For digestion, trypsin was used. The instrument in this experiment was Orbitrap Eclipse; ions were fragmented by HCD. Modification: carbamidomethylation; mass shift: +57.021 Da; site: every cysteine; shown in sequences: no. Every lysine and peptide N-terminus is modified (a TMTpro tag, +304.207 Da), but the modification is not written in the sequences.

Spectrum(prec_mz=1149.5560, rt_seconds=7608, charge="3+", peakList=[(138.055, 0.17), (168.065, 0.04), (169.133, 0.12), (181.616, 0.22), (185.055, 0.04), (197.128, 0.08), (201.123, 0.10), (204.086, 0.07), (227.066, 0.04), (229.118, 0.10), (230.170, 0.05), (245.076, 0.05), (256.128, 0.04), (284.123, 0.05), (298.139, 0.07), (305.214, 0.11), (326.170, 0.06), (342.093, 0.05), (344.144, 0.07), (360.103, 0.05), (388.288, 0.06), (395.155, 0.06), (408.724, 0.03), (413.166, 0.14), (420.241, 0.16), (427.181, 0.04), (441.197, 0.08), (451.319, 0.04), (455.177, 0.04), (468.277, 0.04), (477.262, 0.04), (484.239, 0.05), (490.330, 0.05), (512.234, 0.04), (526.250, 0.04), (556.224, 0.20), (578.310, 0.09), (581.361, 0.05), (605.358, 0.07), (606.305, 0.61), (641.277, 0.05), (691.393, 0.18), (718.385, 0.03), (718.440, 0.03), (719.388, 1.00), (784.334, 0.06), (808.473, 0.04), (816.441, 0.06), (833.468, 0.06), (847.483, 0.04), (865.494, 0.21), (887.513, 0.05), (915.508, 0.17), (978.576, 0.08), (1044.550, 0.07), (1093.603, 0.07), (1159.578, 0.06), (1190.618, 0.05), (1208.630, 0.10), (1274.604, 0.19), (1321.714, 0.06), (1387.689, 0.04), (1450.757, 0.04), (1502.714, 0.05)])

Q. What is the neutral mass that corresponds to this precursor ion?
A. A neutral mass of 3445.646 Da follows from (m/z − 1.00728) × 3.

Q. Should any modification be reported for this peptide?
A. Yes, namely phosphorylation on S13.

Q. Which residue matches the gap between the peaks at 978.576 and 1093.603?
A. The gap amounts to 115.027; the matching residue is aspartate (D) at residue mass 115.027.

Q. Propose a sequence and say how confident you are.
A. DGELPVEDDIDLS[+79.9663]DVELDDLGKDEL (0.99)

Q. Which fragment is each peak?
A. 169.133 int. PV-CO; 197.128 int. PV; 201.123 int. VE-CO; 227.066 int. ED-H2O; 229.118 int. VE; 245.076 int. ED; 305.214 whole tag; 326.170 int. PVE; 342.093 int. EDD-H2O; 344.144 int. VED; 360.103 int. EDD; 420.241 b1+; 441.197 int. PVED; 477.262 b2+; 490.330 int. GK; 556.224 int. PVEDD; 578.310 a3+; 605.358 int. GKD; 606.305 b3+; 691.393 a4+; 718.440 int. DLGK; 719.388 b4+; 808.473 y4+; 816.441 b5+; 847.483 y5-H2O+; 865.494 y5+; 887.513 a6+; 915.508 b6+; 978.576 y6+; 1044.550 b7+; 1093.603 y7+; 1159.578 b8+; 1190.618 y8-H2O+; 1208.630 y8+; 1274.604 b9+; 1321.714 y9+; 1387.689 b10+; 1450.757 y10+; 1502.714 b11+

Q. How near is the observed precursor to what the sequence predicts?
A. That is an error of +1.5 ppm, since the calculated m/z is 1149.5543.